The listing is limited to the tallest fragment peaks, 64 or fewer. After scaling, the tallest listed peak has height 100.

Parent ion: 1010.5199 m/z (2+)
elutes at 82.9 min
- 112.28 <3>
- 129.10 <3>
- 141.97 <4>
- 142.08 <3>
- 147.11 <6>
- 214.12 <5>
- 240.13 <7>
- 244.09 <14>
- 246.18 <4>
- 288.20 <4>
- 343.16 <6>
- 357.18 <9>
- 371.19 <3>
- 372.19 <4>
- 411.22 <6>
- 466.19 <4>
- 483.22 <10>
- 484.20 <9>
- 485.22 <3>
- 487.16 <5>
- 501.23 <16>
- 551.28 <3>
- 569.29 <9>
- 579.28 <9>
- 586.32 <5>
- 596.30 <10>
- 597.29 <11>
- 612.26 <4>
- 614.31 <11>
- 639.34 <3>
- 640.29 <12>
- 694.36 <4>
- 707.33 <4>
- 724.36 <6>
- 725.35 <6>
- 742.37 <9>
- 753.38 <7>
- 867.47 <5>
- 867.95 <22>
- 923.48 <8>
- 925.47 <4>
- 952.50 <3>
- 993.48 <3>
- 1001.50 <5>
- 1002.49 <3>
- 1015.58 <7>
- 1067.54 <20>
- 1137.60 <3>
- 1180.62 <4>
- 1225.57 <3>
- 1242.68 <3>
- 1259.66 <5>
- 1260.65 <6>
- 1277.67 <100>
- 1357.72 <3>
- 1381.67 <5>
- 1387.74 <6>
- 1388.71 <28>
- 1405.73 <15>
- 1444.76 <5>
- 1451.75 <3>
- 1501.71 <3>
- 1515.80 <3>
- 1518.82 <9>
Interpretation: GTVNEIQPLGSGLINDTYK via the M+1 peak, probable
Formula: C88H143N23O31 | Monoisotopic mass: 2018.0320 Da | Explained intensity: 70% | Bonds covered: 11 of 18 | Residues the ladder does not order: G1-N4, G10-S11, G12-L13, N15-D16, T17-Y18
Ions assigned: 147.11 [y1]; 411.22 [y3]; 640.29 [y5]; 753.38 [y6]; 923.48 [y8]; 1067.54 [y10]; 1180.62 [y11]; 1277.67 [y12]; 639.34 [y12++]; 1405.73 [y13]; 1518.82 [y14]; 372.19 [b4]; 501.23 [b5]; 614.31 [b6]; 742.37 [b7]; 952.50 [b9]; 129.10 [y1-H2O]; 993.48 [y9-NH3]; 1259.66 [y12-H2O]; 1260.65 [y12-NH3]; 1388.71 [y13-NH3]; 694.36 [y13-H2O++]; 240.13 [b3-H2O]; 483.22 [b5-H2O]; 484.20 [b5-NH3]; 596.30 [b6-H2O]; 597.29 [b6-NH3]; 724.36 [b7-H2O]; 586.32 [a6]; 1001.50 [precursor-NH3++]; 214.12 [VN internal]; 343.16 [VNE internal]; 357.18 [NEI internal]; 371.19 [EIQ internal]
Probably mixed in: EGGNM(+15.99)ASDNLSNLNELVVK [z=2] - 244.09 [b3]; 246.18 [y2]; 1015.58 [y9]; 1444.76 [y13]; 1515.80 [y14]

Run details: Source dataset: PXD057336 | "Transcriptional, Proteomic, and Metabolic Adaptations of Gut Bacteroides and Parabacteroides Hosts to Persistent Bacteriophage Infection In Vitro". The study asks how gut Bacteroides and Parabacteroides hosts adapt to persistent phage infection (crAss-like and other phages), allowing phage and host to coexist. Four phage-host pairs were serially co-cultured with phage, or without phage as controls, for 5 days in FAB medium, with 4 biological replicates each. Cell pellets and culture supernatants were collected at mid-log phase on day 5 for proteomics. The digestion used trypsin. The measurements used Orbitrap Exploris 480 as the mass spectrometer and HCD for fragmentation.